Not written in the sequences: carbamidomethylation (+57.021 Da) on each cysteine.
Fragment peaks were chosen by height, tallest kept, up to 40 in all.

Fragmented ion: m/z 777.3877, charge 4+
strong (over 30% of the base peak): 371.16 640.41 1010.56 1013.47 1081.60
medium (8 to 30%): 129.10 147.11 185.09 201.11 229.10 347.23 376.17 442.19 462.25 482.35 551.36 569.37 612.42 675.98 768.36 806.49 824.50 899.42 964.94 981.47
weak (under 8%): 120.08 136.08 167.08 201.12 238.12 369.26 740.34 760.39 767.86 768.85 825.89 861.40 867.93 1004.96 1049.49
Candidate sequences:
  RVIISAPSADAPMFVM[+15.9949]GVNHEKYDN[+0.9840]SLK, probability 0.90
  RVIISAPSADAPM[+15.9949]FVMGVNHEKYDN[+0.9840]SLK, probability 0.05
Same sequence; the site is what is uncertain.
Mods: oxidation on M16 and deamidation on N25; Calculated mass: 3105.5263 Da; Matched intensity: 91%; From protein: Glyceraldehyde-3-phosphate dehydrogenase (GAPDH, P04406); Position in protein: 118-145; Organism: Homo sapiens; Observed mass: 3105.522 Da; Order taken from the database: R1-I3, P7-S8, A9-D10, V15-K22, Y23-D24, S26-L27
Assignments (best match): 120.08 is b2-NH3++; 129.10 is y1-H2O; 136.08 is imm Y; 147.11 is y1; 167.08 is PS-H2O internal; 185.09 is PS internal; 201.11 is PM-CO internal; 201.12 is IS internal; 229.10 is PM internal; 347.23 is y3; 369.26 is b3; 371.16 is PSAD internal; 376.17 is PMF internal; 442.19 is PSADA internal; 462.25 is y4; 482.35 is b4; 551.36 is b5-H2O; 569.37 is b5; 612.42 is a6; 640.41 is b6; 675.98 is y17+++; 740.34 is y6; 806.49 is b8-H2O; 824.50 is b8; 825.89 is y14++; 899.42 is y15++; 964.94 is y16++; 981.47 is y17-CH4SO++; 1004.96 is y17-NH3++; 1010.56 is b10; 1013.47 is y17++; 1081.60 is b11

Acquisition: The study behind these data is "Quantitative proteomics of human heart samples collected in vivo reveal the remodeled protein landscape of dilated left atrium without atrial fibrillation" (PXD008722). The specimen is from Homo sapiens. Experimental condition: material: right atrium biopsy; clinical group: mitral valve regurgitation; fraction: 11. Protease used: trypsin. MS2 spectra: HCD, acquired on Q Exactive.